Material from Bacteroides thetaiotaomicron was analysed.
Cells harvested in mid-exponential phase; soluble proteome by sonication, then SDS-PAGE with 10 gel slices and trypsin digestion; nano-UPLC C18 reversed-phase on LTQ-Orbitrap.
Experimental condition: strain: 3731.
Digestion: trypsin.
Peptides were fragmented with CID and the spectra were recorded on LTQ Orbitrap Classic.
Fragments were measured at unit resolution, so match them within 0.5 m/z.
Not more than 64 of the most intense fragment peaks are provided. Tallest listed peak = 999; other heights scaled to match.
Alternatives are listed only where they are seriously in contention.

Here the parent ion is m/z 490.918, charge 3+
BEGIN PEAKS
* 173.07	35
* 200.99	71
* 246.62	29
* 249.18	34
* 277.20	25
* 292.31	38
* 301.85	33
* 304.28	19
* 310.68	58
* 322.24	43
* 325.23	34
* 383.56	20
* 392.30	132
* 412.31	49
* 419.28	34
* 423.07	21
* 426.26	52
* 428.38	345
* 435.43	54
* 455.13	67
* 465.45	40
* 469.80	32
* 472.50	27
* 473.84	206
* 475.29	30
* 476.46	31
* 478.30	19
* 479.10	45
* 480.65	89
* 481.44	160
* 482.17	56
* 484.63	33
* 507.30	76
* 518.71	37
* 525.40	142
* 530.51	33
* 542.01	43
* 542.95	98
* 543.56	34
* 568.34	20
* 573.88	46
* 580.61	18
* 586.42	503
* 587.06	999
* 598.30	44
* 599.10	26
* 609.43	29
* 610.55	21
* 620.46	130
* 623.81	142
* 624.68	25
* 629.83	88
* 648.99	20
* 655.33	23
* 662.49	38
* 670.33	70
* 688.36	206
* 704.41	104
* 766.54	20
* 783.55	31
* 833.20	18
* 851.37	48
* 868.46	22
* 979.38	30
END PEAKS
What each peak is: y2 322.24, b4 325.23, y6^2 392.30, b5 412.31, y3 435.43, y7^2 473.84, b9-18^2 481.44, b6 525.40, y8^2 530.51, y9^2 573.88, y10^2 609.43, y5 620.46, b7 688.36, y6 783.55, b8 851.37
Interpretation: GPVASIYYQGLM[+15.9949]R
Confidence: very high
Other candidates: nothing close
Elemental formula: C66H103N17O19S; Monoisotopic mass: 1469.7337 Da; Order taken from the database: G1-V3, Q9-G10, M12-R13